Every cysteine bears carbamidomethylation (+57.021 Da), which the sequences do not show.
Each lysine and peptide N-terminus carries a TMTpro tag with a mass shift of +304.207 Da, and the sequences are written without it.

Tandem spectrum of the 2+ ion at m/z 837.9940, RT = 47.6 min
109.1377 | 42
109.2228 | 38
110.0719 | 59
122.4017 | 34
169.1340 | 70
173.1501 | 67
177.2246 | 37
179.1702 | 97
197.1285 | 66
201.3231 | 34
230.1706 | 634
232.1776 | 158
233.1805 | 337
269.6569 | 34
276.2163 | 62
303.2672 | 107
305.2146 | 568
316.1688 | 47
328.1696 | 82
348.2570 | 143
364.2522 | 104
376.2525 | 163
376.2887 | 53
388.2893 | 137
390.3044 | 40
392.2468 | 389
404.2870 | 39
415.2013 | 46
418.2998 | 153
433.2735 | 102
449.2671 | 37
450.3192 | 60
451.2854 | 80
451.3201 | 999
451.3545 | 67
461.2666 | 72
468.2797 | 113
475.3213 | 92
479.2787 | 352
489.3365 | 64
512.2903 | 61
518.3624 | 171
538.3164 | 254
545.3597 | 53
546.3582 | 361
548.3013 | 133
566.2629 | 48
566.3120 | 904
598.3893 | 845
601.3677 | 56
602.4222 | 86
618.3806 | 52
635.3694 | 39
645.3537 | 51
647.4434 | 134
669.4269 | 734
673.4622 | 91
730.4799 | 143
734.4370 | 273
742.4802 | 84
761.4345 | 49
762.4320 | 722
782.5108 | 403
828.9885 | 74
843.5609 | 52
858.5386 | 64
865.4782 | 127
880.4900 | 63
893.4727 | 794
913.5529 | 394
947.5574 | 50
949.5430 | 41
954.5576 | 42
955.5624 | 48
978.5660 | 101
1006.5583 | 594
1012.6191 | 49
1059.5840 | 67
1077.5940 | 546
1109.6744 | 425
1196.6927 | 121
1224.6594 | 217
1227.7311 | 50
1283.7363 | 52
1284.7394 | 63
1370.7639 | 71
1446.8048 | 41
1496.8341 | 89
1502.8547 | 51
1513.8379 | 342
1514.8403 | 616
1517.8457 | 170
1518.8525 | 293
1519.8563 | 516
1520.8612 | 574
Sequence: SSSPVMLAFK
ID confidence: 0.99
Formula: C64[13C]14H129N13[15N]4O20S
Calculated monoisotopic mass: 1673.9672 Da
Mass error: +3.8 ppm
Share of listed intensity explained: 58%
Bond coverage: 9 of 9
From protein: Translin-associated protein X (TSNAX, Q99598)
Residues: 31-40
Organism: Homo sapiens
Specificity: one end was not made by the enzyme
Annotated peaks:
y1 451.32
y2 598.39
y3 669.43
y4 782.51
y5 913.55
y6 1012.62
y7 1109.67
y9 1283.74
b1 392.25
b2 479.28
b3 566.31
b5 762.43
b6 893.47
b7 1006.56
b8 1077.59
b9 1224.66
b2-H2O 461.27
b3-H2O 548.30
b4-H2O 645.35
b8-H2O 1059.58
a1 364.25
a2 451.29
a3 538.32
a5 734.44
a6 865.48
a7 978.57
parent-H2O^2 828.99
internal PV-CO 169.13
internal PV 197.13
internal MLA 316.17
internal PVM 328.17
internal SPVM 415.20
internal PVMLA 512.29
intact tag 305.21
y9 13C 1284.74

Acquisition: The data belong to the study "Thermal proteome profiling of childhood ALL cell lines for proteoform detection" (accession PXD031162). The origin of the sample is Homo sapiens. The sample: material: cells; health: childhood B cell precursor acute lymphoblastic leukemia; extract: soluble protein after heat treatment; fraction: 56. Digested with trypsin. Tandem mass spectra were obtained on Q Exactive HF by means of HCD fragmentation.